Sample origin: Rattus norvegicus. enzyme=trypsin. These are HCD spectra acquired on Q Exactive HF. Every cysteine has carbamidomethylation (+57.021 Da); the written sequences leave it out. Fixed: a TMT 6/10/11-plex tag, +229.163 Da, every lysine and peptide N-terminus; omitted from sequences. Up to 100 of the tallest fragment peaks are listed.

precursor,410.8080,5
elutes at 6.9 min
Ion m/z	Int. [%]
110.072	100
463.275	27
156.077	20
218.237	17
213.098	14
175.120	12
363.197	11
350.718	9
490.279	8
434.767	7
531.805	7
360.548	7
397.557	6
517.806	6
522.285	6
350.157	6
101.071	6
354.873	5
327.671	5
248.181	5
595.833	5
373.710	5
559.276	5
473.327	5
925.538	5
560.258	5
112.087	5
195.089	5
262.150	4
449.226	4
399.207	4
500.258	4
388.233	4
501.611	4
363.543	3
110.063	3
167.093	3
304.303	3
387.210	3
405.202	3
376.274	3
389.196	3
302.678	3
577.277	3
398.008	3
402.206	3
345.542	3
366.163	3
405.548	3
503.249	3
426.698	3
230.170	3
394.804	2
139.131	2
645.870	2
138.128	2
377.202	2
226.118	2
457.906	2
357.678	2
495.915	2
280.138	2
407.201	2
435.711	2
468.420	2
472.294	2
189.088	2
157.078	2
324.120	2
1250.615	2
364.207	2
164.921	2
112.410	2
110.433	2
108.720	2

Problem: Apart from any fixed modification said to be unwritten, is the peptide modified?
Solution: Yes, it has oxidation on M1.

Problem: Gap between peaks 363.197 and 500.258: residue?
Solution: Between the peaks lies a gap of 137.061, matching histidine (H), for which the residue mass is 137.059.

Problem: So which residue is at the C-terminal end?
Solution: Arginine [R].

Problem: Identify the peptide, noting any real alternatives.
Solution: M(ox)AVRPQDHSEGPHTSR, probability 99%

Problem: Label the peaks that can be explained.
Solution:
- 101.07: imm(Q)
- 110.07: imm(H)
- 112.09: imm(R-NH3)
- 175.12: y1
- 230.17: intact tag
- 262.15: y2
- 327.67: y6++
- 363.20: y3
- 377.20: b1
- 398.01: precursor-CH4SO^5
- 407.20: precursor-H2O^5
- 426.70: y8-H2O++
- 435.71: y8++
- 500.26: y4
- 522.29: b7++
- 1250.62: b9-NH3

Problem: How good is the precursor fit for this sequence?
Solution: The error is +1.1 ppm relative to the theoretical m/z of 410.8075.

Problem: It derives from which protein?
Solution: Receptor-type tyrosine-protein phosphatase N2 (Ptprn2, Q63475), residues 663 to 678.

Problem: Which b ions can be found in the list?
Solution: b1 and b7.

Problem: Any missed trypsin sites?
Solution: The peptide contains none.